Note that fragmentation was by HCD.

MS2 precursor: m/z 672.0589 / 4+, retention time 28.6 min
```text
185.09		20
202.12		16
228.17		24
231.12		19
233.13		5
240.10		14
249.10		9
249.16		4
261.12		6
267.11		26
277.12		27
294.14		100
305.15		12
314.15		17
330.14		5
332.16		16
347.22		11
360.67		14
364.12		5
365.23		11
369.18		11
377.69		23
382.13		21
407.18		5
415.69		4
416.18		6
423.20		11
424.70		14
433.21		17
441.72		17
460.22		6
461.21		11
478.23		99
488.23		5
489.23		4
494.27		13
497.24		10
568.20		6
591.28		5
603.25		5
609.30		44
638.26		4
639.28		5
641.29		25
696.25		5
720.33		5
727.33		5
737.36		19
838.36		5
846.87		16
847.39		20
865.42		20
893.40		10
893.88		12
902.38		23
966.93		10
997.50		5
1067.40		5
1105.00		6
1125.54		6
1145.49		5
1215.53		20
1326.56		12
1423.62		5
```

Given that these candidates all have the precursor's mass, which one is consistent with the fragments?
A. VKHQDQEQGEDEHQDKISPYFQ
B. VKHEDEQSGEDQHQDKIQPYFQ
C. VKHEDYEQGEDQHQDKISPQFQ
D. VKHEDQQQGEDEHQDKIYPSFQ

Result: D, VKHEDQQQGEDEHQDKIYPSFQ.

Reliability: high
Fragment ions: 294.14 y2, 478.23 y4, 641.29 y5, 997.50 y8, 846.87 y14²⁺, 228.17 b2, 365.23 b3, 494.27 b4, 609.30 b5, 305.15 b5²⁺, 737.36 b6, 369.18 b6²⁺, 865.42 b7, 433.21 b7²⁺, 497.24 b8²⁺, 902.38 b15²⁺, 277.12 y2-NH3, 460.22 y4-H2O, 461.21 y4-NH3, 838.36 y14-NH3²⁺, 347.22 b3-H2O, 720.33 b6-NH3, 360.67 b6-NH3²⁺, 424.70 b7-NH3²⁺, 488.23 b8-H2O²⁺, 639.28 b11-NH3²⁺, 185.09 internal PS, 233.13 internal YP-CO, 249.10 internal HE-H2O, 261.12 internal YP, 267.11 internal HE, 314.15 internal PSF-H2O, 332.16 internal PSF, 364.12 internal HED-H2O, 382.13 internal HED